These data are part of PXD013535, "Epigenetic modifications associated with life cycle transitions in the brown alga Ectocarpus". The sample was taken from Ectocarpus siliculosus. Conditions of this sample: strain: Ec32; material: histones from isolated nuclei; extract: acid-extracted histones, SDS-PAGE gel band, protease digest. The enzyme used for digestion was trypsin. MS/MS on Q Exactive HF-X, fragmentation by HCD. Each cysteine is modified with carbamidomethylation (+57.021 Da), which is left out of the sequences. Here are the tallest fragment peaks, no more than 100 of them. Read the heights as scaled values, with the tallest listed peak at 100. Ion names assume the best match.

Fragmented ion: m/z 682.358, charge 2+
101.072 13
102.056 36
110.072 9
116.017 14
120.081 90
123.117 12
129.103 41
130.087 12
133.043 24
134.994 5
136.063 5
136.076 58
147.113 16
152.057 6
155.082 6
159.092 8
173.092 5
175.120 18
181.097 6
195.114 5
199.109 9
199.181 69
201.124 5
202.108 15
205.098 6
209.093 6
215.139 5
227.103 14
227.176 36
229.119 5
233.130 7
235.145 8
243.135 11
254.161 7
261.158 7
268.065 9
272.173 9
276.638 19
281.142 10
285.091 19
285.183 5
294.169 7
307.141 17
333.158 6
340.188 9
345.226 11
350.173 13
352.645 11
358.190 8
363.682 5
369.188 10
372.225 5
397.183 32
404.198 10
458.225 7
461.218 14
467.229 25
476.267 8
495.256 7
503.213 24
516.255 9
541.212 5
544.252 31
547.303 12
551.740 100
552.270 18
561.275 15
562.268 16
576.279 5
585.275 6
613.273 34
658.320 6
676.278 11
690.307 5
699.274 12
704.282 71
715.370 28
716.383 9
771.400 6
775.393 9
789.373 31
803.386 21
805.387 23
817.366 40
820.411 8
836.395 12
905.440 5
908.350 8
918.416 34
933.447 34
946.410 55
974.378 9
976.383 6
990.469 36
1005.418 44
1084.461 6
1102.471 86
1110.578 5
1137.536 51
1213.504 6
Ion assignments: 175.12 y(1) +R; 345.23 y(3) +GL; 476.27 y(4) +M; 547.30 y(5) +A; 805.39 y(7) +EE; 933.45 y(8) +Q; 467.23 y(8)++; 990.47 y(9) +G; 1137.54 y(10) +F; 227.18 b(2) +LI; 458.23 y(8)-H2O++; 199.18 a(2); 333.16 internal-FGQ; 101.07 Q immonium; 102.06 E immonium; 120.08 F immonium
Top candidate: LIFGQEEAMGLR
Match confidence: 0.99
Modified residues: none
Elemental formula: C60H98N16O18S
Matched intensity: 26%
Bond coverage: 8 of 11
Residues whose order the peaks leave open: G10-L11